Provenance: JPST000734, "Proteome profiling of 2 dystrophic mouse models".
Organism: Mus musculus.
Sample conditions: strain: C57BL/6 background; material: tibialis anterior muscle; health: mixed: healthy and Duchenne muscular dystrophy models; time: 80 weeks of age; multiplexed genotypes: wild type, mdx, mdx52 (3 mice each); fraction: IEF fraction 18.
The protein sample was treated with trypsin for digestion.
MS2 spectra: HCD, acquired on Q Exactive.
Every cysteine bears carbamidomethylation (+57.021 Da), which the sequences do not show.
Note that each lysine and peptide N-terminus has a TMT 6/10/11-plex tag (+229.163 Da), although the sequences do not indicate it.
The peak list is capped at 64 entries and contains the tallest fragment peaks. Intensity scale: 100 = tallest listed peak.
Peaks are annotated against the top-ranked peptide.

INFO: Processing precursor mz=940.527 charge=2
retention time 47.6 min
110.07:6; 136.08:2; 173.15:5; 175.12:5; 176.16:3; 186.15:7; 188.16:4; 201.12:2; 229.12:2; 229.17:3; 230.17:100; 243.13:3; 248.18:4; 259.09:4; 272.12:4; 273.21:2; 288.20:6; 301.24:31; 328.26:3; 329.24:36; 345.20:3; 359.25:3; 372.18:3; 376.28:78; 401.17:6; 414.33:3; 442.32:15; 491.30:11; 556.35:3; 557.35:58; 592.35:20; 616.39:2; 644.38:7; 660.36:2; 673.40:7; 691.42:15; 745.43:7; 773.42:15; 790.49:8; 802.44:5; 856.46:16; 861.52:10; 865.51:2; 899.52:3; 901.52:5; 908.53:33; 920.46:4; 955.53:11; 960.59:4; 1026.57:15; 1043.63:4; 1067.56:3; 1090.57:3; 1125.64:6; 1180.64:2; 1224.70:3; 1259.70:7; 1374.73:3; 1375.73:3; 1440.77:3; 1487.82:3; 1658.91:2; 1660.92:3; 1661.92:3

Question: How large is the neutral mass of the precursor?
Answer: The m/z less the proton mass (1.00728), all multiplied by 2, is 1879.039 Da.

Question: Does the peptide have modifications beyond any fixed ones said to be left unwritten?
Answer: Yes, it is modified: oxidation on M6.

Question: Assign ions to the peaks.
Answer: 201.12 internal VT; 229.12 internal LD; 230.17 tag ion; 301.24 a1; 329.24 b1; 359.25 y1-NH3; 376.28 y1; 414.33 a2; 442.32 b2; 491.30 y2; 557.35 b3; 592.35 y3; 616.39 a4; 644.38 b4; 673.40 y4-H2O; 691.42 y4; 745.43 a5; 773.42 b5; 790.49 y5; 856.46 b6-CH4SO; 861.52 y6; 908.53 prec-CH4SO++; 920.46 b6; 955.53 b7-CH4SO; 960.59 y7; 1026.57 b8-CH4SO; 1043.63 y8-CH4SO; 1090.57 b8; 1125.64 b9-CH4SO; 1224.70 b10-CH4SO; 1259.70 y10-CH4SO; 1374.73 y11-CH4SO; 1375.73 y11-CH4SO iso1; 1440.77 b12-CH4SO; 1487.82 y12-CH4SO

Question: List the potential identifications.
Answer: VLDSEM(ox)VAVVTDK
Estimated confidence: 0.99

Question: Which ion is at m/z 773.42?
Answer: Peak m/z 773.42 -> b5: the first 5 residues (VLDSE), charge 1+.